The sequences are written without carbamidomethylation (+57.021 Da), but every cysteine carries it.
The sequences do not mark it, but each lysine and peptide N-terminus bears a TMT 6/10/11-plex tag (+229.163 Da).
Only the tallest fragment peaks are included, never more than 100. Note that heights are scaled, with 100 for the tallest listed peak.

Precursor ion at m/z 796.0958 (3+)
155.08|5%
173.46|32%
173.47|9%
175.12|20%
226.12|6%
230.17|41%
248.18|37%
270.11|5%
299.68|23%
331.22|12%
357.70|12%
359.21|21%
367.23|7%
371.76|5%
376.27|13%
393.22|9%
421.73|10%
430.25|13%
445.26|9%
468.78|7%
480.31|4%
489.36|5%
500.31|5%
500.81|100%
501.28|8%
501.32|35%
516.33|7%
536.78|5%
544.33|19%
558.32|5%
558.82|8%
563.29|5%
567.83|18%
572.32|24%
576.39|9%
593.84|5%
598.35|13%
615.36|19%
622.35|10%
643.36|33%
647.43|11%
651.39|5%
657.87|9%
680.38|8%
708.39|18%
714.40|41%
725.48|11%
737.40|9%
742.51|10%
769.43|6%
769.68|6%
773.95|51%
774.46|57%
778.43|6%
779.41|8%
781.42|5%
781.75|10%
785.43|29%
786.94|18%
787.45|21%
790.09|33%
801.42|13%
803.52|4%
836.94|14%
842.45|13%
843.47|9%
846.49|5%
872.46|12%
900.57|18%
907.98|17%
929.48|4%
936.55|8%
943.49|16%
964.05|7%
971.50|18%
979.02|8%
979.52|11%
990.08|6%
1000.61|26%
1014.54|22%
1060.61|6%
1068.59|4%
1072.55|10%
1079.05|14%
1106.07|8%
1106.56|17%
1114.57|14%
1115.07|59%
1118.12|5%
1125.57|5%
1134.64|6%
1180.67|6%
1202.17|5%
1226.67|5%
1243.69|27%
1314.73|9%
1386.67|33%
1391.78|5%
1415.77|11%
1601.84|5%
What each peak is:
175.12	y1 +R
742.51	y4 +PLK
371.76	y4^2
1000.61	y7 +GSN
500.81	y7^2
558.32	y8^2 +D
593.84	y9^2 +A
1243.69	y10 +G
622.35	y10^2
1314.73	y11 +A
657.87	y11^2
1415.77	y12 +T
708.39	y12^2
1601.84	y14 +GE
801.42	y14^2
836.94	y15^2 +A
872.46	y16^2 +A
907.98	y17^2 +A
943.49	y18^2 +A
979.02	y19^2 +A
1014.54	y20^2 +A
359.21	b1 +E
430.25	b2 +A
501.28	b3 +A
572.32	b4 +A
643.36	b5 +A
714.40	b6 +A
785.43	b7 +A
842.45	b8 +G
971.50	b9 +E
1072.55	b10 +T
1386.67	b14
725.48	y4-NH3
1226.67	y10-NH3
1125.57	b11-H2O
331.22	a1
544.33	a4
615.36	a5
790.09	precursor-H2O^3
230.17	intact tag
979.52	y19^2 isotope
Peptide call: EAAAAAAGETAGADGSNPLKR - 99%
PTMs: only the fixed ones
Formula: C94[13C]8H170N28[15N]2O35
Calculated mass: 2385.2654 Da
Precursor mass error: +0.1 ppm
Share of listed intensity explained: 51%
Backbone bonds with an ion: 16 of 20
Protein match: ATP-dependent RNA helicase (CTHT_0006600, G0RYG4)
Neutral mass: 2385.266 Da
Stretches of unproven order: G15-N17, P18-K20

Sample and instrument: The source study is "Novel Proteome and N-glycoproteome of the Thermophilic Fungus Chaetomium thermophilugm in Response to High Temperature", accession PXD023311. The specimen is from Thermochaetoides thermophila. Digestion protease: trypsin. These are HCD spectra acquired on Q Exactive Plus.